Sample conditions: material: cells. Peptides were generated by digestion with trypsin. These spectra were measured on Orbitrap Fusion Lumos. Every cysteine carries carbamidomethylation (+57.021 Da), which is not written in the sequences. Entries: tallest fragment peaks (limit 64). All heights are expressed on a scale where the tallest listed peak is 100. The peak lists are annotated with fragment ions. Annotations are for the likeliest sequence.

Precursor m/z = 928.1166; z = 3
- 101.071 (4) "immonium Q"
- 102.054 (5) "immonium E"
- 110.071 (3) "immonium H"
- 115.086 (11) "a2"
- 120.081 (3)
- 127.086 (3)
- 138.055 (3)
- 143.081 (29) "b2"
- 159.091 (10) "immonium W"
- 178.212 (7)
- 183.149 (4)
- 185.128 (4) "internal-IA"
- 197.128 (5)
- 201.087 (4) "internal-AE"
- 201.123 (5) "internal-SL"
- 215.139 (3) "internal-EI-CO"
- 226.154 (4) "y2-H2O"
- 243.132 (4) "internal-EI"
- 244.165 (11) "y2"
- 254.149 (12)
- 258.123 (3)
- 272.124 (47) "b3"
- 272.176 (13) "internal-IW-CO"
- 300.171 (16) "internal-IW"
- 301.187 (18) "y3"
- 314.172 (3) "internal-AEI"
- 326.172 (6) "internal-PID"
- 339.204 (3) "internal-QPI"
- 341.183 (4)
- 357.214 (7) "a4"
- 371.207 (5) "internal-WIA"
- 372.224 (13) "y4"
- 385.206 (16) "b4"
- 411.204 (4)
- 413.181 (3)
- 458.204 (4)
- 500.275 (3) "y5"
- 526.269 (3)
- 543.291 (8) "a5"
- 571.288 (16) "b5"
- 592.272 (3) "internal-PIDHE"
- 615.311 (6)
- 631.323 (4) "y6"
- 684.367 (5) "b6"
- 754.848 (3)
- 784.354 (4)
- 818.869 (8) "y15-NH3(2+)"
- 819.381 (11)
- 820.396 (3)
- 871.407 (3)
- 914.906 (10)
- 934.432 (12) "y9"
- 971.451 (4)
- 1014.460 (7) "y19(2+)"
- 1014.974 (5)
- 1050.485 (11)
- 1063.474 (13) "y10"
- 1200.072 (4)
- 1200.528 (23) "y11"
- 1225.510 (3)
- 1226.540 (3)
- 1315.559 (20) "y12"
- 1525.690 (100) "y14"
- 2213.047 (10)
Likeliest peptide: AAEIWIASLSSQPIDHEDSTMQAGPK, probability 99%
Modified residues: none
Formula: C120H188N32O42S
Precursor error: +0.0 ppm
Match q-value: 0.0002
Observed mass: 2781.328 Da
Order not fixed by the main ion series: S8-Q12, P13-I14, D18-T20, P25-K26